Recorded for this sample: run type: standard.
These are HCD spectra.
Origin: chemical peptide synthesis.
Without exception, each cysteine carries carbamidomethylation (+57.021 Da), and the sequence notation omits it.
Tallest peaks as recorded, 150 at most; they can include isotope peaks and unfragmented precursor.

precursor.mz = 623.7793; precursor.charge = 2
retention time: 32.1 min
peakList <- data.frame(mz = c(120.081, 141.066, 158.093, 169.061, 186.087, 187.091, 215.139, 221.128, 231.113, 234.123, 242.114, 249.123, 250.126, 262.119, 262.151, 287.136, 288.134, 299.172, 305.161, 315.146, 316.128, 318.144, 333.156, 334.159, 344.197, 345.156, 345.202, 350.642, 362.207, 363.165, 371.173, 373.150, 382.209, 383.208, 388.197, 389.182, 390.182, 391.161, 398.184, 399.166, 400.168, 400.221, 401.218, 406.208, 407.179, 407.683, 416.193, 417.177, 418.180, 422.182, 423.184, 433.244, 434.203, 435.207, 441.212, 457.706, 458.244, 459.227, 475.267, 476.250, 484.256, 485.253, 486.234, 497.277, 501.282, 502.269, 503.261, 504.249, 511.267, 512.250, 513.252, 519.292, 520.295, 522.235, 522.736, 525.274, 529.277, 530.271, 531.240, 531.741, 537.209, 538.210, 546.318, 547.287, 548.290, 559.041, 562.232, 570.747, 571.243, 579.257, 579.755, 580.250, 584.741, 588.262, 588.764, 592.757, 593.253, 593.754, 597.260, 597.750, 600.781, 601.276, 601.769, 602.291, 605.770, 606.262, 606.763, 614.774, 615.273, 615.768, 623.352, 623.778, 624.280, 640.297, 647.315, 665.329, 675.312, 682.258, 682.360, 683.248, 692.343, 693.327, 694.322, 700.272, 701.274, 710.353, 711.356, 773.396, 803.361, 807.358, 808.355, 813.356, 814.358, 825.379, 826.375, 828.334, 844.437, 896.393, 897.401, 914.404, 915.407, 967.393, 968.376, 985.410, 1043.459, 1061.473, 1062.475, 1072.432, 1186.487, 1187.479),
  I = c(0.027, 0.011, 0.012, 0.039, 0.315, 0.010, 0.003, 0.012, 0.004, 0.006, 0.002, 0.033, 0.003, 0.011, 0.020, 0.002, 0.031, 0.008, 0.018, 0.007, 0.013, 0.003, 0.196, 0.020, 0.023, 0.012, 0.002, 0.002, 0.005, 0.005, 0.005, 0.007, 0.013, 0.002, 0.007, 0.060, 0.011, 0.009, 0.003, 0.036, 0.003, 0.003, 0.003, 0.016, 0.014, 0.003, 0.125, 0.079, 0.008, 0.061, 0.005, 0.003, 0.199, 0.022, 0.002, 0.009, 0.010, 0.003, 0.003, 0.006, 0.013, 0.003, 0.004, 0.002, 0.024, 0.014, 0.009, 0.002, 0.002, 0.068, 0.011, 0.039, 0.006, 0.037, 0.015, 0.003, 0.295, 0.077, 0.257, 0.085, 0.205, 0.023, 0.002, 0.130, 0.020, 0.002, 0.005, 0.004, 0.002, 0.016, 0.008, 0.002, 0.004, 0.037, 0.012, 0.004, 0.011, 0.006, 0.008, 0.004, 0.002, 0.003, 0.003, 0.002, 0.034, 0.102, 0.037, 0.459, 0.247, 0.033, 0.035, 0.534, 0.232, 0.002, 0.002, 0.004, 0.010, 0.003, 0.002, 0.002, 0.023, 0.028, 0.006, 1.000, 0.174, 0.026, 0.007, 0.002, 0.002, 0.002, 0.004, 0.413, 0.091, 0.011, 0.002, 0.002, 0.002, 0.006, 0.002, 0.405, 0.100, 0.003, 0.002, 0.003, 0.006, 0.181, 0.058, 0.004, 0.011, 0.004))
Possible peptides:
1. ANFTIYDCSR (confidence 0.99)
Modified residues: only the fixed ones; Formula: C53H79N15O18S; Calculated mass: 1245.5448 Da; Precursor error: -0.6 ppm; Cleavages seen: 9 of 9; Stretches of unproven order: none
Assigned peaks: 262.151 y2, 422.182 y3, 537.209 y4, 700.272 y5, 350.642 y5^2, 813.356 y6, 407.179 y6^2, 914.404 y7, 457.706 y7^2, 1061.473 y8, 531.240 y8^2, 588.262 y9^2, 186.087 b2, 333.156 b3, 434.203 b4, 547.287 b5, 710.353 b6, 825.379 b7, 985.410 b8, 1072.432 b9, 682.258 y5-18, 683.248 y5-17, 896.393 y7-18, 1043.459 y8-18, 522.235 y8-18^2, 579.257 y9-18^2, 169.061 b2-17, 315.146 b3-18, 316.128 b3-17, 416.193 b4-18, 417.177 b4-17, 529.277 b5-18, 692.343 b6-18, 693.327 b6-17, 808.355 b7-17, 967.393 b8-18, 968.376 b8-17, 158.093 a2, 305.161 a3, 406.208 a4, 519.292 a5, 682.360 a6, 614.774 prec-18^2, 623.778 prec^2, 215.139 int(TI), 221.128 int(FT-28), 231.113 int(FT-18), 234.123 int(NF-28), 249.123 int(FT), 262.119 int(NF), 344.197 int(FTI-18), 345.156 int(NFT-18), 362.207 int(FTI), 363.165 int(NFT), 476.250 int(NFTI), 525.274 int(FTIY), 120.081 immonium F, 187.091 b2 iso1, 250.126 int(FT) iso1, 334.159 b3 iso1, 345.202 int(FTI-18) iso1, 407.683 y6^2 iso1, 418.180 b4-17 iso1, 423.184 y3 iso1, 435.207 b4 iso1, 520.295 a5 iso1, 522.736 y8-18^2 iso1, 531.741 y8^2 iso1, 538.210 y4 iso1, 548.290 b5 iso1, 579.755 y9-18^2 iso1, 588.764 y9^2 iso1, 615.273 prec-18^2 iso1, 624.280 prec^2 iso1, 701.274 y5 iso1, 711.356 b6 iso1, 814.358 y6 iso1, 826.375 b7 iso1, 897.401 y7-18 iso1, 915.407 y7 iso1, 1062.475 y8 iso1